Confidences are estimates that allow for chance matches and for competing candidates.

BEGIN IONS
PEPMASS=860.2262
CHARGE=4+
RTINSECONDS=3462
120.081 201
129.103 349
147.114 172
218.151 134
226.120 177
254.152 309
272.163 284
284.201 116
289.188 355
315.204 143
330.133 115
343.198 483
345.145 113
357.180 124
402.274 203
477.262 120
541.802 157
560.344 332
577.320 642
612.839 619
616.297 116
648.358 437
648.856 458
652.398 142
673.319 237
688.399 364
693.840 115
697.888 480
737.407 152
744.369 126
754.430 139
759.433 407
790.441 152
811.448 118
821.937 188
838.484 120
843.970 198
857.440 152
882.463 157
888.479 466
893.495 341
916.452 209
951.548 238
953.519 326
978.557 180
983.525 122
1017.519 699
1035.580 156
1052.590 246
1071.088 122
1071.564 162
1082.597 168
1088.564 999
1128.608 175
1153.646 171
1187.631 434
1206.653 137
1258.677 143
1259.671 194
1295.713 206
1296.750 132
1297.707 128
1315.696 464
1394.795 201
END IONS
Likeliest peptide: LSAAPLVEGLMAAAVLASTGADLGAVAEEAQSALAAK (prob. 90%)
Modified residues: none; Monoisotopic mass: 3436.8123 Da; Intensity explained: 54%; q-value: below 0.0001; Source protein: Multiphosphoryl transfer protein, putative (DVU_0981, Q72DE8); Species: Nitratidesulfovibrio vulgaris; Measured neutral mass: 3436.876 Da; Stretches of unproven order: L1-A3, P5-V7, E8-G9, L16-L23, S32-A33
Peak assignments:
147.114	y1 +K
218.151	y2 +A
289.188	y3 +A
402.274	y4 +L
560.344	y6 +SA
688.399	y7 +Q
759.433	y8 +A
888.479	y9 +E
1017.519	y10 +E
1088.564	y11 +A
1187.631	y12 +V
1258.677	y13 +A
1315.696	y14 +G
272.163	b3 +LSA
343.198	b4 +A
652.398	b7 +PLV
838.484	b9 +EG
951.548	b10 +L
1082.597	b11 +M
1153.646	b12 +A
1295.713	b14 +AA
1394.795	b15 +V
129.103	y1-18
254.152	b3-18
1206.653	b13-18
315.204	a4
284.201	int AVL
330.133	int AEE
345.145	int TGAD
357.180	int GADL
1259.671	y13 isotope

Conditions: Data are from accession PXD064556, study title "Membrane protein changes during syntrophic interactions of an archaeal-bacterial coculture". Organisms in this study: Nitratidesulfovibrio vulgaris str. Hildenborough and Methanococcus maripaludis S2. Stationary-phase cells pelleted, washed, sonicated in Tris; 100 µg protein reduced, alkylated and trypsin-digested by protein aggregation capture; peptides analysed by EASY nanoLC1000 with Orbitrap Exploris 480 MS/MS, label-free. Sample conditions: material: whole cells; medium: CCMA medium, anaerobic, 37 °C; time: stationary phase. Peptides were produced with trypsin as the protease. The fragmentation method was HCD, and the measurements were made on Orbitrap Exploris 480.